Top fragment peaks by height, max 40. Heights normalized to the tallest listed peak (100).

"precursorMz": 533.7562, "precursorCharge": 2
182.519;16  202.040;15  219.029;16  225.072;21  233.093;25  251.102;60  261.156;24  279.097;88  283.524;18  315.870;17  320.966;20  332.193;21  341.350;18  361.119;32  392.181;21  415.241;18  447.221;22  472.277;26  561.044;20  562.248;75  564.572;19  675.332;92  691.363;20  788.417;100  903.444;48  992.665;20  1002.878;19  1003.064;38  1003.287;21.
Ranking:
  YDLLDDANK: very high, 99%
Modifications: none
Formula: C46H71N11O18
Precursor mass error: -0.0 ppm
Intensity explained: 58%
Bonds covered: 7 of 8
Taxon: Saccharomyces cerevisiae
Measured neutral mass: 1065.498 Da
Order not fixed by the main ion series: N8-K9
Peak labels:
y7+: 788.417
y6+: 675.332
b2+: 279.097
y5+: 562.248
a2+: 251.102
y8+: 903.444
y2+: 261.156
y4+: 447.221
b3+: 392.181
y3+: 332.193

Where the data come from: In terms of species, the sample is from Saccharomyces cerevisiae. Recorded for this sample: material: affinity pull-down eluate. Digestion: trypsin. Acquisition instrument: Orbitrap Fusion Lumos. Peaks come from MaxQuant's processed lists, in which most multiply charged fragments are given as 1+.